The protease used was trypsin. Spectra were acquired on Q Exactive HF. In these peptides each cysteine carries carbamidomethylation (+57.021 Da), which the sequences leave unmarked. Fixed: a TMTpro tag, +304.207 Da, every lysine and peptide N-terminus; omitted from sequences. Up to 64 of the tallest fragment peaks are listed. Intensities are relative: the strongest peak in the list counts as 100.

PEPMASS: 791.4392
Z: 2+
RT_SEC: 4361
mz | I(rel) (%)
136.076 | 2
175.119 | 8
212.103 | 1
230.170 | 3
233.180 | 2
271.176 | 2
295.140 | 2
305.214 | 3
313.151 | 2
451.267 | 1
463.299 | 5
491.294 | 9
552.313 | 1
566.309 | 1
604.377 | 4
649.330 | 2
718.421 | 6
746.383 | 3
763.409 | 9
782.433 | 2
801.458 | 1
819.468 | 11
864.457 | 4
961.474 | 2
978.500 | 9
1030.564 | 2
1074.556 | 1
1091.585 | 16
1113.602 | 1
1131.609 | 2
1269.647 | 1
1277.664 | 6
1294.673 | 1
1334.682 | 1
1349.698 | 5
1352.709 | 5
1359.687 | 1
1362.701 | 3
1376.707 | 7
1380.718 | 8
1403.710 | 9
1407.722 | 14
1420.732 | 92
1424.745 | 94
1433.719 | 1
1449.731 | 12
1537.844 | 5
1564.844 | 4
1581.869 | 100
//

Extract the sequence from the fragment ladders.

Converting the precursor at m/z 791.4392 (2+) to neutral mass gives 1580.864 Da.

y ladder, starting at 19.018 for water plus a proton, read from the C-terminus:
y1 175.119: +156.101 = R
y3 451.267: +276.148 = possibly L/I + Y (order not shown)
y4 552.313: +101.046 = T
y6 763.409: +211.096 = possibly N + P (order not shown)
y7 864.457: +101.048 = T
y8 978.500: +114.043 = N
y9 1091.585: +113.085 = L/I
Going from the last y ion to the whole peptide (MH+): 490.29 = W with the terminal +304.21

b series, N-terminal end first, starting from the mass of a proton (1.007):
b1 491.294: +490.287 = W with the terminal +304.21
b2 604.377: +113.083 = L/I
b3 718.421: +114.044 = N
b4 819.468: +101.047 = T
b6 1030.564: +211.096 = possibly N + P (order not shown)
b7 1131.609: +101.045 = T
b8 1294.673: +163.064 = Y
From the last b ion up to MH+ less water: 269.19 = possibly L/I + R (order not shown)

Joining the ladders at b 1294.673 and y 175.119: 113.09 = L/I

Combined: WLNT(211.096 Da)TYLR. These steps give only the mass of each gap. L stands for leucine or isoleucine, which have the same mass.

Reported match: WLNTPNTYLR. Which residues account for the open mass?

- PN: calculated 211.096, observed 211.096
Calculated mass 1580.864 Da; observed 1580.864 Da.

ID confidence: almost certain
Peak identities:
mz,ion
1581.869,precursor
1091.585,y(9)
819.468,b(4)
491.294,b(1)
763.409,y(6)
978.500,y(8)
175.119,y(1)
718.421,b(3)
463.299,a(1)
604.377,b(2)
864.457,y(7)
305.214,intact tag
746.383,y(6)-NH3
136.076,imm Y
313.151,internal NTP
961.474,y(8)-NH3
782.433,precursor-H2O²⁺
271.176,y(2)-NH3
649.330,y(5)-NH3
1030.564,b(6)
1131.609,b(7)
295.140,internal NTP-H2O
1113.602,b(7)-H2O
552.313,y(4)
1294.673,b(8)
1074.556,y(9)-NH3
801.458,b(4)-H2O
451.267,y(3)